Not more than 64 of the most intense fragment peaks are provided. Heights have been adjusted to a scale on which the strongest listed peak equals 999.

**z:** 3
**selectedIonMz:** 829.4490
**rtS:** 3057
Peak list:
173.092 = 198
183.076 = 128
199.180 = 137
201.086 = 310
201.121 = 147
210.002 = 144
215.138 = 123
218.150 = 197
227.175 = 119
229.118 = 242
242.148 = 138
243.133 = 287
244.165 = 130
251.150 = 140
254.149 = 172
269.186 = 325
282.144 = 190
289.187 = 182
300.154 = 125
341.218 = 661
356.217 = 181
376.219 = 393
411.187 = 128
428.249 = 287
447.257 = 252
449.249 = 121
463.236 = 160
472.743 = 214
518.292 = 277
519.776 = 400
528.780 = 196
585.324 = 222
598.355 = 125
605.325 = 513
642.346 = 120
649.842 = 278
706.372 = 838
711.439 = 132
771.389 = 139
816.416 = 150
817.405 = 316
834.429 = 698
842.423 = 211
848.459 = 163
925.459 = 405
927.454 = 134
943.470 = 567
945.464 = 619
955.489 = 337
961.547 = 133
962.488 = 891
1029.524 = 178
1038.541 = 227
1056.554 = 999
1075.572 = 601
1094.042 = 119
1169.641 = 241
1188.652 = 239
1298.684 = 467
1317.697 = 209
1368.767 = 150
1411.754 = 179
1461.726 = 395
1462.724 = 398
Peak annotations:
m/z 218.150: y2
m/z 289.187: y3
m/z 376.219: y4
m/z 447.257: y5
m/z 518.292: y6
m/z 605.325: y7
m/z 706.372: y8
m/z 834.429: y9
m/z 962.488: y10
m/z 1075.572: y11
m/z 1188.652: y12
m/z 1317.697: y13
m/z 300.154: b3
m/z 428.249: b4
m/z 642.346: b6
m/z 771.389: b7
m/z 842.423: b8
m/z 943.470: b9
m/z 1056.554: b10
m/z 528.780: b10(2+)
m/z 1169.641: b11
m/z 585.324: b11(2+)
m/z 1298.684: b12
m/z 649.842: b12(2+)
m/z 1411.754: b13
m/z 201.121: y2-17
m/z 816.416: y9-18
m/z 817.405: y9-17
m/z 945.464: y10-17
m/z 472.743: y10-18(2+)
m/z 282.144: b3-18
m/z 925.459: b9-18
m/z 463.236: b9-18(2+)
m/z 1038.541: b10-18
m/z 519.776: b10-18(2+)
m/z 173.092: internal AT
m/z 183.076: internal EA-18
m/z 199.180: internal LI-28
m/z 201.086: internal EA
m/z 215.138: internal TL
m/z 227.175: internal LI
m/z 242.148: internal LQ
m/z 243.133: internal IE
m/z 356.217: internal LIE
Potential peptides:
1. LADKVDEATLIELLQQTSAASAAK	99%
Elemental formula: C107H184N28O39; Share of listed intensity explained: 76%; Cleavages seen: 19 of 23; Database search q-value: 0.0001; Source protein: Programmed cell death 5 protein (TGGT1_207690, A0A125YJ71); Residues: 81-104; Observed mass: 2485.325 Da

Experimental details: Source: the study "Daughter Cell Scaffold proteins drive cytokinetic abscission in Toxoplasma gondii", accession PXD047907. This one is from Toxoplasma gondii GT1. Proteins were subjected to digestion with trypsin. Mass spectrometer used: Q Exactive.